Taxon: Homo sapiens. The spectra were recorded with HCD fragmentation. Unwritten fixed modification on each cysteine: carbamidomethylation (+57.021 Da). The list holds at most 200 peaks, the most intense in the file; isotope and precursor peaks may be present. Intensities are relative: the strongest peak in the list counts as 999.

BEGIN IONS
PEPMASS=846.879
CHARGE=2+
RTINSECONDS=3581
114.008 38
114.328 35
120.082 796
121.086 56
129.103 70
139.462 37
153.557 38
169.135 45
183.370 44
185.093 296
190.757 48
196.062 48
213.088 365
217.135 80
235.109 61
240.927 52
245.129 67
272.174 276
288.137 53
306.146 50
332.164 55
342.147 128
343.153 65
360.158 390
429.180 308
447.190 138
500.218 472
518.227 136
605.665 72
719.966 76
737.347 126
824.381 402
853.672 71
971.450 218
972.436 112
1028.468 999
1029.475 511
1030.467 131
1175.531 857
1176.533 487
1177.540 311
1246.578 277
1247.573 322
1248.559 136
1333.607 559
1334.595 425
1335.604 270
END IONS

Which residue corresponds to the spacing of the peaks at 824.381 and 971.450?
That is a gap of 147.069, so it matches phenylalanine (F) (residue mass 147.068).

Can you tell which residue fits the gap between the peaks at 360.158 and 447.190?
The residue mass of serine (S) is 87.032, which matches the gap of 87.032.

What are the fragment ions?
y(2)+ (272.174), y(6)+ (737.347), y(7)+ (824.381), y(8)+ (971.450), y(9)+ (1028.468), y(10)+ (1175.531), y(11)+ (1246.578), y(12)+ (1333.607), b(2)+ (213.088), b(3)+ (360.158), b(4)+ (447.190), b(5)+ (518.227), b(3)-H2O+ (342.147), b(4)-H2O+ (429.180), b(5)-H2O+ (500.218), a(2)+ (185.093), a(3)+ (332.164), PF-CO internal (217.135), FS internal (235.109), PF internal (245.129), FSA-H2O internal (288.137), FSA internal (306.146), immonium F (120.082), immonium F isotope (121.086), b(3)-H2O+ isotope (343.153), y(9)+ isotope (1029.475), y(10)+ isotope (1176.533), y(10)+ 2nd isotope (1177.540), y(11)+ isotope (1247.573)

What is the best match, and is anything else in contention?
* DPFSAFGFSMNGYPR 99%

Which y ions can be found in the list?
y2, y6, y7, y8, y9, y10, y11 and y12.

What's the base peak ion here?
m/z 1028.468 is labelled y(9)+, which refers to the last 9 residues (GFSMNGYPR), charge 1+.

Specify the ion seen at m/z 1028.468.
m/z 1028.468 is y(9)+: the last 9 residues (GFSMNGYPR), charge 1+.

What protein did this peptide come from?
DnaJ homolog subfamily B member 4 (DNAJB4, Q9UDY4), residues 130 to 144.